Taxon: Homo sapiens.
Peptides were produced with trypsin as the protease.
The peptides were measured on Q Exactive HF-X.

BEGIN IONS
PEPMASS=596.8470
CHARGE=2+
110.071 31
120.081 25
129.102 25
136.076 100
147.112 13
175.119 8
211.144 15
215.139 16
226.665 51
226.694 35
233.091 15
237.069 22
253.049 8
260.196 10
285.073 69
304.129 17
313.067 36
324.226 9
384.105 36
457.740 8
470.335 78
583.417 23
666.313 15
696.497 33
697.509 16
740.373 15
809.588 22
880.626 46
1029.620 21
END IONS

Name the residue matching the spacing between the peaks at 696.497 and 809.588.
With a residue mass of 113.084, leucine or isoleucine (L/I) matches the gap of 113.091.

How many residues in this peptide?
Residue count: 10.

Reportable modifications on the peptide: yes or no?
Yes, the peptide bears methylthio (MMTS) blocking on C2.

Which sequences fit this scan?
YC[Methylthio]ALLLPLLK
Match confidence: almost certain

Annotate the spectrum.
129.102	y1-H2O
136.076	imm. Y
147.112	y1
211.144	int. LP
260.196	y2
285.073	a2
313.067	b2
324.226	int. LLP
384.105	b3
470.335	y4
583.417	y5
696.497	y6
809.588	y7
880.626	y8
1029.620	y9